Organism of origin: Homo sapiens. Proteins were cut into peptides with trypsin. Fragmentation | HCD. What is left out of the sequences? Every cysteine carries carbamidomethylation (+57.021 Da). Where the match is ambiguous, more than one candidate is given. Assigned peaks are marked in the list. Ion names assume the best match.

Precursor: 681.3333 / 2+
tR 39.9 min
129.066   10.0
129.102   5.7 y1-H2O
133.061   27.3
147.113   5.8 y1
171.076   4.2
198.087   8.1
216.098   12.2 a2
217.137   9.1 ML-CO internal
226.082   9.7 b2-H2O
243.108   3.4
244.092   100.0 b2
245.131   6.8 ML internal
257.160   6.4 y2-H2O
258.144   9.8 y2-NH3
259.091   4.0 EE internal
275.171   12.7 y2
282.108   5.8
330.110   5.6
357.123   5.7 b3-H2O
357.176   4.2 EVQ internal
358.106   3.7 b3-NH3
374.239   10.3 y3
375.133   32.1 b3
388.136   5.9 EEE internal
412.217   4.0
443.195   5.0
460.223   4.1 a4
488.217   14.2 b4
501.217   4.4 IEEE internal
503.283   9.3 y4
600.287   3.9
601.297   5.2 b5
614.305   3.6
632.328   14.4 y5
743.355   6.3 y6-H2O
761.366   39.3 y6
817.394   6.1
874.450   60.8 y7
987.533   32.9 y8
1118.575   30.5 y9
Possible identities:
#1 N(deam)QMLIEEEVQK (prob. 85%)
#2 NQ(deam)MLIEEEVQK (prob. 15%)
The site of the modification is ambiguous.
Elemental formula: C57H96N14O22S
Theoretical neutral mass: 1360.6544 Da
Backbone bonds with an ion: 9 of 10
Source protein: Ubiquitin carboxyl-terminal hydrolase isozyme L5 (UCHL5, Q9Y5K5)
Position in protein: 267-277
Organism: Homo sapiens
Precursor neutral mass: 1360.652 Da
Stretches of unproven order: N1-Q2